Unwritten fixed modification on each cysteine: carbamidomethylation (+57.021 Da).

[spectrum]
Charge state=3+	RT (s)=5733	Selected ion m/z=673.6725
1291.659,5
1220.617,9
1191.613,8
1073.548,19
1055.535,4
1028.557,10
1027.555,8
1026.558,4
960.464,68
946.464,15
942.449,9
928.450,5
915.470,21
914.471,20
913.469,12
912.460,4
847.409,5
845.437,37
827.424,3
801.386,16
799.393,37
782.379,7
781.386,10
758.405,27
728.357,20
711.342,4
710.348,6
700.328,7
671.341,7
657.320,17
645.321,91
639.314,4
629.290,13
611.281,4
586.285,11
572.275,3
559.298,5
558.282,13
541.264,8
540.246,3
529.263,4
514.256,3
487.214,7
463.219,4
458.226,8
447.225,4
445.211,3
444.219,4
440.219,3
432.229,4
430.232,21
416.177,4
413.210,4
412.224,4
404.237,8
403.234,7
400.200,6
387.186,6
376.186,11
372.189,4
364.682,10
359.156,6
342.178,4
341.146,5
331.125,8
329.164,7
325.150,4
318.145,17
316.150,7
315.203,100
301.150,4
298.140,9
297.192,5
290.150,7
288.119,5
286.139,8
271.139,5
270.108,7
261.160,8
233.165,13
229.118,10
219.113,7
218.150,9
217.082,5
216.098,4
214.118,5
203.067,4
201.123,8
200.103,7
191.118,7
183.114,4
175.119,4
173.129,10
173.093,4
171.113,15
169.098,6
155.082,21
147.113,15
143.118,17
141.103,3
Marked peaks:
y1 147.113
y2 218.150
y3 315.203
y4 430.232
y6 645.321
y7 758.405
y8 845.437
y9 960.464
y10 1073.548
y11 1220.617
y12 1291.659
b2 171.113
b3 286.139
b4 387.186
b5 458.226
b6 586.285
b7 657.320
b8 728.357
b9 799.393
b10 946.464
y2-NH3 201.123
y3-H2O 297.192
y5-NH3 541.264
y8-H2O 827.424
y9-H2O 942.449
y10-H2O 1055.535
b5-H2O 440.219
b7-H2O 639.314
b8-H2O 710.348
b10-H2O 928.450
a2 143.118
PA-CO internal 141.103
TA-H2O internal 155.082
PA internal 169.098
TA internal 173.093
AF-CO internal 191.118
AQ internal 200.103
DS internal 203.067
AAA internal 214.118
SQ internal 216.098
DT internal 217.082
AF internal 219.113
LD internal 229.118
FL-CO internal 233.165
FL internal 261.160
ADT-H2O internal 270.108
AQA internal 271.139
ADT internal 288.119
AAF internal 290.150
LDS-H2O internal 298.140
TAQ internal 301.150
LDS internal 316.150
SQD internal 331.125
QDP internal 341.146
AQAA internal 342.178
ADTA internal 359.156
TAQA internal 372.189
FLD internal 376.186
AAFL internal 403.234
DTAQ internal 416.177
AFLD internal 447.225
FLDS internal 463.219
Putative peptide: VADTAQAAAFLDSLSQDPAK
ID confidence: firm
Mods: none
Theoretical neutral mass: 2017.9956 Da
Mass error: +0.0 ppm
Backbone bonds with an ion: 17 of 19
Observed mass: 2017.996 Da
Order not fixed by the main ion series: V1-A2, S15-Q16

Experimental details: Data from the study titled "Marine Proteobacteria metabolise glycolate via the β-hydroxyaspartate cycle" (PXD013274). The sample was obtained from Paracoccus denitrificans PD1222. Sample details: strain: PD1222; material: cells; time: mid-exponential phase; extract: SDS lysate, tryptic peptides (SP3). Protein cleavage by trypsin. Data were collected on Q Exactive.